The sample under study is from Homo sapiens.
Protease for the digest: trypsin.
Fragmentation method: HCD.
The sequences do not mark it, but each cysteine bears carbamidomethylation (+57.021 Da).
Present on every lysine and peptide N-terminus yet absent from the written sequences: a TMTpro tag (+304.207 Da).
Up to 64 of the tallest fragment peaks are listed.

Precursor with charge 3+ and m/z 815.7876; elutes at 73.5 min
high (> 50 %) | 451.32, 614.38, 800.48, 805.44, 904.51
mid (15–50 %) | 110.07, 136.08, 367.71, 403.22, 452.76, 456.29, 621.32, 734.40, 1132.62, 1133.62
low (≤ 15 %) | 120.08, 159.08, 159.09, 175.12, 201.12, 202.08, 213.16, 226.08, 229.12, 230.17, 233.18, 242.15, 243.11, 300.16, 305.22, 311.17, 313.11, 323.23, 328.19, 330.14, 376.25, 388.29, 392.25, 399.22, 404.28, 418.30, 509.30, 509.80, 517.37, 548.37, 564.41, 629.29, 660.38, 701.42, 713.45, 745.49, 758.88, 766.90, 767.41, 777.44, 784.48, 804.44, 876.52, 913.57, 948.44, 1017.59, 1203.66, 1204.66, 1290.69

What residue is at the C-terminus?
Lysine [K].

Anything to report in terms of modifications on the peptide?
No.

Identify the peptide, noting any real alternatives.
  SNDLAVLDASNQISVYK [0.99]

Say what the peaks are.
451.32 = y1, 614.38 = y2, 713.45 = y3, 800.48 = y4, 913.57 = y5, 392.25 = b1, 621.32 = b3, 734.40 = b4, 805.44 = b5, 904.51 = b6, 1017.59 = b7, 1132.62 = b8, 1203.66 = b9, 1290.69 = b10, 777.44 = a5, 876.52 = a6, 159.08 = internal-AS, 201.12 = internal-IS, 202.08 = internal-SN, 213.16 = internal-VL, 229.12 = internal-DL, 242.15 = internal-QI, 243.11 = internal-NQ, 300.16 = internal-DLA, 328.19 = internal-VLD, 330.14 = internal-SNQ, 399.22 = internal-DLAV, 136.08 = imm. Y, 305.22 = intact tag, 1133.62 = b8 iso1, 1204.66 = b9 iso1

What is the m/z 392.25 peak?
The m/z 392.25 peak is b1, meaning the first residue (S), charge 1+.

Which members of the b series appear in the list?
b1, b3, b4, b5, b6, b7, b8, b9 and b10.

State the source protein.
Elongator complex protein 1 (ELP1, O95163), residues 436 to 452.

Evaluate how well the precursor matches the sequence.
From the calculated m/z, 815.7875, an error of +0.1 ppm follows.